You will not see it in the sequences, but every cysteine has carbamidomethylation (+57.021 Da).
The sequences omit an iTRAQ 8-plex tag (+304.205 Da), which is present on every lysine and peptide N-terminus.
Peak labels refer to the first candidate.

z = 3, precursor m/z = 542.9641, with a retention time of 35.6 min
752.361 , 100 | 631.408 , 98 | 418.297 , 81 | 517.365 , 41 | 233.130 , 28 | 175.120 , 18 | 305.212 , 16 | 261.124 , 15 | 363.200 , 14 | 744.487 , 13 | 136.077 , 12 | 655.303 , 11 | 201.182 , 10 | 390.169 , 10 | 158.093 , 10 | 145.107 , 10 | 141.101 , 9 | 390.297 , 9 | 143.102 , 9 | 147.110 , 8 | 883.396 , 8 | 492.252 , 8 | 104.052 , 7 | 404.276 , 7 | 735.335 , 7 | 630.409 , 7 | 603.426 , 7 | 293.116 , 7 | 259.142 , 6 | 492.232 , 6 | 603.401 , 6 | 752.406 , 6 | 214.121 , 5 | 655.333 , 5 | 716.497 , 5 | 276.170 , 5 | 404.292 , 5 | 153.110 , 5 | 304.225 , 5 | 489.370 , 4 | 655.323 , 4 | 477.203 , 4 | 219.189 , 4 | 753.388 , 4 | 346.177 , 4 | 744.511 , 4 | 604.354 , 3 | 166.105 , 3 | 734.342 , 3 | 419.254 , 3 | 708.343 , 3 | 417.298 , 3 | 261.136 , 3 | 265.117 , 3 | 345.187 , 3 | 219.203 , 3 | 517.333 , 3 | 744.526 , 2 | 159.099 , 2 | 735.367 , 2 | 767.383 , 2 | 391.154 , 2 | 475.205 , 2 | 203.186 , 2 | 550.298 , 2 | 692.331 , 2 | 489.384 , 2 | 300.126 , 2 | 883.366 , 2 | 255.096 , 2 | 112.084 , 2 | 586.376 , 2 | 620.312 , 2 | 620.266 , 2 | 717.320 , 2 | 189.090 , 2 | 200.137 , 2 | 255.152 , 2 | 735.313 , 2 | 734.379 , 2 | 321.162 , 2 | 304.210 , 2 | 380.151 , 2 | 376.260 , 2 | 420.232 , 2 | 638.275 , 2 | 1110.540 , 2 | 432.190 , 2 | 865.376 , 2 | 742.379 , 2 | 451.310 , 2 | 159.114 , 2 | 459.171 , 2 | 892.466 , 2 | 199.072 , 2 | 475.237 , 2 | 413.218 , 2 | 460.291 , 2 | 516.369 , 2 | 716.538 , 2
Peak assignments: y1 +R = 175.120; y2 +T = 276.170; y3 +S = 363.200; y4 +E = 492.232; y5 +Y = 655.303; y6 +P = 752.361; y7 +M = 883.396; y9 +NI = 1110.540; b1 +L = 418.297; b2 +V = 517.365; b3 +N = 631.408; b4 +I = 744.487; y1-NH3 = 158.093; y2-NH3 = 259.142; y3-H2O = 345.187; y3-NH3 = 346.177; y5-NH3 = 638.275; y6-H2O = 734.342; y6-NH3 = 735.335; y7-H2O = 865.376; a1 = 390.297; a2 = 489.370; a3 = 603.401; a4 = 716.497; internal-VN = 214.121; internal-PY-CO = 233.130; internal-PY = 261.124; internal-YE-CO = 265.117; internal-YE = 293.116; internal-PYE = 390.169; immonium M = 104.052; immonium Y = 136.077; whole tag = 305.212
Assignment: LVNIMPYESTR
Posterior probability: 0.99
Alternatives: n/a
PTMs: only the fixed ones
Error: -3.0 ppm
Intensity explained: 72%
Backbone bonds with an ion: 10 of 10
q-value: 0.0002
Stretches of unproven order: none

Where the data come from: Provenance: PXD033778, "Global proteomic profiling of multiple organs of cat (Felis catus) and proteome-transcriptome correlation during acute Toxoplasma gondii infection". The sample was sourced from Felis catus. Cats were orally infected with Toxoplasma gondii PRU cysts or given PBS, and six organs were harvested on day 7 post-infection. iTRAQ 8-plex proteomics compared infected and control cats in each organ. Conditions of this sample: time: 7 days post-infection. Enzyme used for proteolysis: trypsin. Spectrometer: TripleTOF 5600.